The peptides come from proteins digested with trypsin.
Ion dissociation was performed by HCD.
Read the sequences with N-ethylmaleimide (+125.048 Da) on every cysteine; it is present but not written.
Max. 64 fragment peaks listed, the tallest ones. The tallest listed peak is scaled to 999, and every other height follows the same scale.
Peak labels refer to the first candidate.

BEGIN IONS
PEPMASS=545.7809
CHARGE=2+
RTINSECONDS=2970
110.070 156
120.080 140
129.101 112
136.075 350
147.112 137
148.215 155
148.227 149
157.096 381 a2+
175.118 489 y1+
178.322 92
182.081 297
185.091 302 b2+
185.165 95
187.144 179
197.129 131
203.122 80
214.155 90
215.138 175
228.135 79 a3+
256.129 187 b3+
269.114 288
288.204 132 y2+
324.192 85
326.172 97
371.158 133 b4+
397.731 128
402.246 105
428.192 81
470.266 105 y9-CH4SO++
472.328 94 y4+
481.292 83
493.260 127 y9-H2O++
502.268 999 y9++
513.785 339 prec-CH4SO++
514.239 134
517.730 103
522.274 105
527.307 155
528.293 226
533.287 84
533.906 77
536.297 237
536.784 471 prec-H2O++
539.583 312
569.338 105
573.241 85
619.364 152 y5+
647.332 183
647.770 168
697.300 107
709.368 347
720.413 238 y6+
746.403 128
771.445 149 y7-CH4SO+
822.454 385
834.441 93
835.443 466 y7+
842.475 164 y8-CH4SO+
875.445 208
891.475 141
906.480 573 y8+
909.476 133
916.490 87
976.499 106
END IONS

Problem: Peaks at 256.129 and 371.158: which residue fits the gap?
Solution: The distance between the peaks is 115.029, which fits the residue mass of aspartate (D), 115.027.

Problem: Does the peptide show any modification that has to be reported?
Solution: Yes, list oxidation on M6.

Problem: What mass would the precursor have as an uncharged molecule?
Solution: 1089.547 Da, calculated as (m/z − 1.00728) × 2.

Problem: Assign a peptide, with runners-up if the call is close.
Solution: SPADTM(+15.99)AILR
Assignment confidence: 99%